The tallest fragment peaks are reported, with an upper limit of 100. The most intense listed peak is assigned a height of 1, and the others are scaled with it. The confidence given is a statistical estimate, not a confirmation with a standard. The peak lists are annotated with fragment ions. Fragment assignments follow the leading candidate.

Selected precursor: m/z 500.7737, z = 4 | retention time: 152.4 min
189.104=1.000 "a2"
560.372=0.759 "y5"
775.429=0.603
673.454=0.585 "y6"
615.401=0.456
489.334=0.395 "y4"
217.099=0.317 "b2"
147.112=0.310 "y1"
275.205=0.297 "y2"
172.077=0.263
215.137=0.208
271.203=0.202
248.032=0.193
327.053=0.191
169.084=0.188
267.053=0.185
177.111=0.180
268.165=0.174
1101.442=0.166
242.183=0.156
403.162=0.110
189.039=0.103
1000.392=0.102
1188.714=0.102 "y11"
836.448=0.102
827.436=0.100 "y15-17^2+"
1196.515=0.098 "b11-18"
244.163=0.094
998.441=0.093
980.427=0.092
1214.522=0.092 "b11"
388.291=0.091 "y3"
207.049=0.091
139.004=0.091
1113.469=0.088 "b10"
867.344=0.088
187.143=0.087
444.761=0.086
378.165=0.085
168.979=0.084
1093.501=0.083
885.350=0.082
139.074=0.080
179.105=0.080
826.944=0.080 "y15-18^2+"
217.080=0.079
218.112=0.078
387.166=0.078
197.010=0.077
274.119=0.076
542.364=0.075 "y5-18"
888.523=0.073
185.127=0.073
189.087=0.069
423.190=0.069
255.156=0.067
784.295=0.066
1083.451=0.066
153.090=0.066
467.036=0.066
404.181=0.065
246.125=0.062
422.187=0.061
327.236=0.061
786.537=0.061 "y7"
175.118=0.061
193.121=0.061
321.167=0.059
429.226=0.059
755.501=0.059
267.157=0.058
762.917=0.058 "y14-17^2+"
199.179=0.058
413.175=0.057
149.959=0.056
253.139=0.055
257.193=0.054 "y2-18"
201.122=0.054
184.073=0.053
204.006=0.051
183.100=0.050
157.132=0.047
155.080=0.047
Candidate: ICIESEHSVDTLLATLKK
Certainty: 0.99
Lower-ranked matches: none in contention
Modifications: none
Calculated monoisotopic mass: 1999.0660 Da
Share of listed intensity explained: 40%
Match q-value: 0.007
Observed mass: 1999.066 Da
Residues the ladder does not order: I1-C2, I3-H7, S8-D10

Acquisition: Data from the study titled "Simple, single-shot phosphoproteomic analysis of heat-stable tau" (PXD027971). Organisms in this study: Macaca mulatta and Rattus norvegicus. Sample conditions: material: dorsolateral prefrontal cortex; time: 25.3 years of age; age group: aged; extract: heat-stable fraction, total lysate (unenriched). Digestion enzyme: trypsin. The mass spectrometer used for acquisition was Q Exactive.